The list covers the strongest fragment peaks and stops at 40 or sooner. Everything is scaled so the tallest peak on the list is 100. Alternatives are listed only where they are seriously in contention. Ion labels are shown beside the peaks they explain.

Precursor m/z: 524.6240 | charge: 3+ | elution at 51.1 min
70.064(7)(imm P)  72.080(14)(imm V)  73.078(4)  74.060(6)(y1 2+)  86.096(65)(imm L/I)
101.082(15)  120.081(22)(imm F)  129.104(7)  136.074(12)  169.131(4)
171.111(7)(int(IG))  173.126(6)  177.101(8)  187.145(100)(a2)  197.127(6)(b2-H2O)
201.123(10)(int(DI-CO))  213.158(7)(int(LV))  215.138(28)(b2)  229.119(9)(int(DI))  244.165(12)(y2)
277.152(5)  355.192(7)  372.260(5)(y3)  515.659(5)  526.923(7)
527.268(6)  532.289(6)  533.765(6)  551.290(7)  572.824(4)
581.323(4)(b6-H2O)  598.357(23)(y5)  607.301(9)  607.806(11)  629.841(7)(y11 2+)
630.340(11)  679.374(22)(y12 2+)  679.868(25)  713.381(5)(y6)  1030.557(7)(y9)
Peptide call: TLVDIGFLDPEKPK
Estimated confidence: 0.99
Modified residues: none
Chemical formula: C73H118N16O22
Theoretical neutral mass: 1570.8607 Da
Mass error: -6.7 ppm
From protein: tRNA (cytidine/uridine-2'-O-)-methyltransferase TrmJ (trmJ, A0ABR6V4B5)
Organism: Pseudomonas taiwanensis
Residues the ladder does not order: T1-L2, D4-I5, G6-L8, P10-E11

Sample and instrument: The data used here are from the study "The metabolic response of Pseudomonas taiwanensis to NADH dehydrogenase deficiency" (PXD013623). organism=Pseudomonas taiwanensis. The sample: strain: VLB120; material: cells. Proteins were digested with trypsin. Instrument for these spectra: 6550 iFunnel Q-TOF LC/MS.